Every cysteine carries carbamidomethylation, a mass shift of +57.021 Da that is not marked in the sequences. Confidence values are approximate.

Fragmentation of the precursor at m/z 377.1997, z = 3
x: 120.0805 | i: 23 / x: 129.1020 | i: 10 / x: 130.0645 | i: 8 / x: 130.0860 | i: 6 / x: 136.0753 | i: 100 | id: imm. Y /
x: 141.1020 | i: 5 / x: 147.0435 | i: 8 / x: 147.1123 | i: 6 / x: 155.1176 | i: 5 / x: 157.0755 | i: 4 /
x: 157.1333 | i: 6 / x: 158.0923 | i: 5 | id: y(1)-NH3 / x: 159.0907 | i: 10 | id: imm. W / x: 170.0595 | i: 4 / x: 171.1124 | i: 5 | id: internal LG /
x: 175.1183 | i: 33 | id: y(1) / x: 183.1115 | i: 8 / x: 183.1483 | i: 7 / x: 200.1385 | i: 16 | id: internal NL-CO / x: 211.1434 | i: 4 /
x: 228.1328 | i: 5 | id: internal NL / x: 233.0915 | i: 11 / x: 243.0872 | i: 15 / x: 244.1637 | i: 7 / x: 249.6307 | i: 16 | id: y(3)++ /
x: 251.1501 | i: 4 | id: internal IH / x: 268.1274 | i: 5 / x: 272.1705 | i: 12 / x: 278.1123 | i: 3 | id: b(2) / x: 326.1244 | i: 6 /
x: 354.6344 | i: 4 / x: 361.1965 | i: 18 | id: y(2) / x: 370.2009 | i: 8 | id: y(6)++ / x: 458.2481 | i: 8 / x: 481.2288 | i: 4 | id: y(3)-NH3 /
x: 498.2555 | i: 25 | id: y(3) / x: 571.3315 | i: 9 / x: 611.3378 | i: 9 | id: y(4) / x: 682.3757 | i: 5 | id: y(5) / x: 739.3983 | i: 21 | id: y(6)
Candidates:
1. YNLGAIHWR, probability 99%
PTMs: none; Mass error: -4.9 ppm; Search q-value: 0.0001; Taxon: Mus musculus

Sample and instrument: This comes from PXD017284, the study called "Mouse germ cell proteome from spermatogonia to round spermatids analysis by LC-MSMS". Organism of origin: Mus musculus. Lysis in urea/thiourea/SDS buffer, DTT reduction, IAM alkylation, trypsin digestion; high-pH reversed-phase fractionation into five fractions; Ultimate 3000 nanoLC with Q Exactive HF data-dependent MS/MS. The sample: material: male germ cells; fraction: fraction 5. Proteins were cut into peptides with trypsin. Acquired on Q Exactive HF with HCD.